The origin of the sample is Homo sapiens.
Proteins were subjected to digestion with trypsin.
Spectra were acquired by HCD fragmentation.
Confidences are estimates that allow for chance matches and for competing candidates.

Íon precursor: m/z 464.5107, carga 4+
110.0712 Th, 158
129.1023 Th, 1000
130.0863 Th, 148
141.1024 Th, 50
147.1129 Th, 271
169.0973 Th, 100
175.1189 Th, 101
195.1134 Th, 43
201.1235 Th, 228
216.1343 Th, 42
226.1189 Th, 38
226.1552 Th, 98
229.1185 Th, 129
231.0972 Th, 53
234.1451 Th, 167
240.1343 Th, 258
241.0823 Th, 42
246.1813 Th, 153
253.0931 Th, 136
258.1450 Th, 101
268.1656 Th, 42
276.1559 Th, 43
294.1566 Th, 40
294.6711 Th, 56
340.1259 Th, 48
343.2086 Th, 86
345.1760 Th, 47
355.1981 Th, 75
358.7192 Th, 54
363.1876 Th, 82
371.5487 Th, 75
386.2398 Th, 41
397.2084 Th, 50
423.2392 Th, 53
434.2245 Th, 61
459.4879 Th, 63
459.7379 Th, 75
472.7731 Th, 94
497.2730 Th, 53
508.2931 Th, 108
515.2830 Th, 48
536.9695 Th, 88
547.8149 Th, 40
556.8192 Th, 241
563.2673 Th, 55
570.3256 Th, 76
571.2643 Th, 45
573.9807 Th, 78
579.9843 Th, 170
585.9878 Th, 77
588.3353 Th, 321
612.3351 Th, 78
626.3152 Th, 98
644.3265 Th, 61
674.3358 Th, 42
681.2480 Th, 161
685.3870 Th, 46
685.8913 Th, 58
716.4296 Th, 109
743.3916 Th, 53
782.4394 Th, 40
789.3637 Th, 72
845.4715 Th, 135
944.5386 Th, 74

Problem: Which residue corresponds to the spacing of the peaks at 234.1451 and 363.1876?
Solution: Observed 129.0425, residue mass 129.0426, matched to glutamate (E).

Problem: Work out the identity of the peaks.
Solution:
* 129.10 = y1-H2O
* 588.34 = y5
* 147.11 = y1
* 240.13 = int EK-H2O
* 556.82 = y10²⁺
* 201.12 = a2
* 234.15 = y2
* 130.09 = y1-NH3
* 845.47 = y7
* 229.12 = b2
* 716.43 = y6
* 508.29 = y9²⁺
* 258.15 = int EK
* 169.10 = int PA
* 226.16 = int KP
* 472.77 = y8²⁺
* 363.19 = y3
* 612.34 = y11-H2O²⁺
* 585.99 = y15³⁺
* 570.33 = y5-H2O
* 355.20 = int KEP
* 371.55 = y10³⁺
* 944.54 = y8
* 685.89 = y12²⁺ iso1
* 294.67 = y5²⁺
* 358.72 = y6²⁺
* 743.39 = b6
* 423.24 = y7²⁺
* 397.21 = int EPAV
* 141.10 = int PA-CO
* 515.28 = int EEKK
* 345.18 = y3-H2O
* 685.39 = y12²⁺
* 216.13 = y2-H2O
* 268.17 = int PAV
* 386.24 = int EKK
* 547.81 = y10-H2O²⁺

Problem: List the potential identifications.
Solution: VEEKKEPAVEKPKESK (0.99)

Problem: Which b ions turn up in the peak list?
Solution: b2 and b6.

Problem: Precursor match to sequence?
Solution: Referenced to the computed m/z of 464.5097, the error is +2.1 ppm.

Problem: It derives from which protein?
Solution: Neurofilament heavy polypeptide (NEFH, P12036), residues 874 to 889.